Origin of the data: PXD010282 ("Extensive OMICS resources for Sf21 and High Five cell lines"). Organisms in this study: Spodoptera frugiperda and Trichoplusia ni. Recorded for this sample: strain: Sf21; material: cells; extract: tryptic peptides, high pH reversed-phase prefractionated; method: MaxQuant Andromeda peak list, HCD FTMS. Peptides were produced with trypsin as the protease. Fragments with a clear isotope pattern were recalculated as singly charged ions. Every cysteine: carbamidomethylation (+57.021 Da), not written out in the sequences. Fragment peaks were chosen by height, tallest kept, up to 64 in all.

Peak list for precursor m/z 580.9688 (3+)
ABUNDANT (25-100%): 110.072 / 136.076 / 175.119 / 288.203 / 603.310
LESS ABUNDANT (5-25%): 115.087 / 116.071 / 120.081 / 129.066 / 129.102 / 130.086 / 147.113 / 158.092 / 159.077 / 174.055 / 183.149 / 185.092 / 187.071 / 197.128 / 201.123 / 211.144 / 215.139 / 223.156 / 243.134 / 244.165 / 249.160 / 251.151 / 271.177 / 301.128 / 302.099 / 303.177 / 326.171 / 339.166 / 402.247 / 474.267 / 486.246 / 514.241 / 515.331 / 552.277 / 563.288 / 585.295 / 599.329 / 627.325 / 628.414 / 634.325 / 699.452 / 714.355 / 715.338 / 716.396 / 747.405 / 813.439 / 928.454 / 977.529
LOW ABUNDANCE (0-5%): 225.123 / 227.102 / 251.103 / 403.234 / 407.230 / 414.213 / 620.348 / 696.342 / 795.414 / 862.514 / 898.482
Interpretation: GGVYHISVDPLEADIR
Reliability: 99%
PTMs: none | Chemical formula: C77H121N21O25 | Monoisotopic mass: 1739.8842 Da | Mass error: +0.2 ppm | Intensity explained: 66% | Bond coverage: 10 of 15 | Protein: SFRICE_012359 (LOC118281654, A0A2H1V2M6) | Species: Spodoptera frugiperda
Fragment ions: 110.07 immonium H, 136.08 immonium Y, 158.09 y1-NH3, 159.08 int(AD-CO), 175.12 y1, 183.15 int(PL-CO), 187.07 int(AD), 201.12 int(IS), 211.14 int(PL), 215.14 int(LE-CO), 223.16 int(HI-CO), 225.12 int(LE-H2O), 243.13 int(LE), 251.15 int(HI), 271.18 y2-NH3, 288.20 y2, 301.13 int(YH), 326.17 int(DPL), 403.23 y3, 407.23 y7++, 414.21 int(YHI), 474.27 y4, 486.25 a5, 514.24 b5, 585.30 y5-H2O, 599.33 a6, 603.31 y5, 627.33 b6, 634.33 b12++, 696.34 b7-H2O, 714.36 b7, 716.40 y6, 795.41 b8-H2O, 928.45 b9